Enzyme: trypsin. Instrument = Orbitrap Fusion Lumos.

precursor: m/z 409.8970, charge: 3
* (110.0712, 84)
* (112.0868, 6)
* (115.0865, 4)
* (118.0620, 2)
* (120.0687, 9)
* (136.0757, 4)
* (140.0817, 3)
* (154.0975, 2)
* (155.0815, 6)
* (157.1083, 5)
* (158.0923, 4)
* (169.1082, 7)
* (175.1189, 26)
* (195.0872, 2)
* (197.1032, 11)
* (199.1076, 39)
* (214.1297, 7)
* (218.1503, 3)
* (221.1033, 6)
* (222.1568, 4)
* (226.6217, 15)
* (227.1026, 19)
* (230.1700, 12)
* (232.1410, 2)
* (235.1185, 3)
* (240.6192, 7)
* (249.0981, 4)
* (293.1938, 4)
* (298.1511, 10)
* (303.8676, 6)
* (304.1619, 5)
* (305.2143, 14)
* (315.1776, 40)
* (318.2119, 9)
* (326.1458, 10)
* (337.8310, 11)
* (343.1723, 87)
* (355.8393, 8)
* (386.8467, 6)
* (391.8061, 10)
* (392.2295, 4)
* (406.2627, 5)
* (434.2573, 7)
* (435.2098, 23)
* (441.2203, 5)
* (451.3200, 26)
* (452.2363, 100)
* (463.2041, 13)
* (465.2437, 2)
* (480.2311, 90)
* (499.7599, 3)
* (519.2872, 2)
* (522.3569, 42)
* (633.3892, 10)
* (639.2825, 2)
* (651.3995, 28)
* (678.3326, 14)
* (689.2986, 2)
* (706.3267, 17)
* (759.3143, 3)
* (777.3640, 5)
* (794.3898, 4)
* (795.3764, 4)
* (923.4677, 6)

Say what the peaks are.
y1 = 451.3200, y2 = 522.3569, y3 = 651.3995, b2 = 214.1297, b3 = 343.1723, b4 = 480.2311, b4^2 = 240.6192, b6 = 706.3267, b7 = 777.3640, y3-H2O = 633.3892, y5-H2O^2 = 434.2573, b2-NH3 = 197.1032, b3-NH3 = 326.1458, b4-NH3 = 463.2041, b6-NH3 = 689.2986, a3 = 315.1776, a4 = 452.2363, a6 = 678.3326, internal PE-CO = 199.1076, internal PE = 227.1026, internal HP = 235.1185, imm H = 110.0712, imm R-NH3 = 112.0868, tag ion = 305.2143

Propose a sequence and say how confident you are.
1. RGEHPEAK[TMTpro] | very high, 99%

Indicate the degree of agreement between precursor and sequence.
The theoretical value, m/z 409.8970, yields a relative error of 0.0 ppm.

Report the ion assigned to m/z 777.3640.
Peak m/z 777.3640 -> b7: the first 7 residues (RGEHPEA), charge 1+.

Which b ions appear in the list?
b2, b3, b4, b6 and b7.

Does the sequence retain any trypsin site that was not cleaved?
Uncut after R1; total 1.